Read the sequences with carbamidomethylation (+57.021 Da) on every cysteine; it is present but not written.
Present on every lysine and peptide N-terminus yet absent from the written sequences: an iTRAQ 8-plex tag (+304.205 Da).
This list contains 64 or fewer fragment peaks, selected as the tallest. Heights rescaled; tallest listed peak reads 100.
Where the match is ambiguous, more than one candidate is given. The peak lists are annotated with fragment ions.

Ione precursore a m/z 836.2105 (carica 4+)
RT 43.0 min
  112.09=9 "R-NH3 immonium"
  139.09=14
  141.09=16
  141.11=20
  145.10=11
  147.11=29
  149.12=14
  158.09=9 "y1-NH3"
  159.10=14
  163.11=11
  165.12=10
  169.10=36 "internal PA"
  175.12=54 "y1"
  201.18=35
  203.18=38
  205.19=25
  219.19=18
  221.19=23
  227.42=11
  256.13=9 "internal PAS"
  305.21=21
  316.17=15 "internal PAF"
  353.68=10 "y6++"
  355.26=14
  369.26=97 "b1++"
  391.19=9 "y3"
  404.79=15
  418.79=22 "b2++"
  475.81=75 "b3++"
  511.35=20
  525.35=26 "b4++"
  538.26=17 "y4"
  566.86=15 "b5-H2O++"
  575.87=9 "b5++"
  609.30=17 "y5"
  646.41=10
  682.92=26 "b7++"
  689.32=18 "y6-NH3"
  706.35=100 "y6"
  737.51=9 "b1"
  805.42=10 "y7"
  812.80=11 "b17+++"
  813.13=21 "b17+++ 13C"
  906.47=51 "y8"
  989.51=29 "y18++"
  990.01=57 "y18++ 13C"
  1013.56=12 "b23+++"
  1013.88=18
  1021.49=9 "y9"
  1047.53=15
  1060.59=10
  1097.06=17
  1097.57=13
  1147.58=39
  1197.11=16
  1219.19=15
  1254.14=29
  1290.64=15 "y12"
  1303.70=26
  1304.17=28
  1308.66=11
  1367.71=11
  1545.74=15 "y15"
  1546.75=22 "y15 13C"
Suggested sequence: KVNVTVDYIRPASPATDTVPAFSER (0.99)
Modified residues: only the fixed ones | Elemental formula: C135[13C]14H241N39[15N]2O45 | Precursor error: -3.3 ppm | Explained intensity: 57% | Bonds covered: 17 of 24

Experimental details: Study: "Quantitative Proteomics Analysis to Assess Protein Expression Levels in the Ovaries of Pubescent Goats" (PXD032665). Biological source: Capra hircus. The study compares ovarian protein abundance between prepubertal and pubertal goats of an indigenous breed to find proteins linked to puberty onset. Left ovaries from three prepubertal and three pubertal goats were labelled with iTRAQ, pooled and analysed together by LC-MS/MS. Recorded for this sample: strain: Anhui white goat; material: ovary; itraq mix: prepubertal and pubertal ovaries. Proteins were proteolysed with trypsin. The data come from Q Exactive HF.